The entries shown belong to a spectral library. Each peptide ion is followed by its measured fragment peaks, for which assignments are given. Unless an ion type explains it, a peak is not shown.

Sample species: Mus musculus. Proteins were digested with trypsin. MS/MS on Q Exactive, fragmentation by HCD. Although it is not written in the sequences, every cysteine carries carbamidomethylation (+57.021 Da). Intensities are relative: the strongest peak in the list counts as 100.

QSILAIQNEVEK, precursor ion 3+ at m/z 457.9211
(101.071, 52) (a1); (102.055, 32) (immonium E); (129.102, 100) (y1-H2O); (130.086, 49) (y1-NH3); (147.113, 50) (y1);
(198.087, 24) (b2-H2O); (216.097, 34) (b2); (258.145, 34) (y2-H2O); (276.156, 28) (y2); (329.182, 24) (b3);
(375.224, 28) (y3); (495.292, 41) (b5-H2O); (618.310, 26) (y5); (729.340, 30) (y6-NH3)
Confidence in the match: 0.99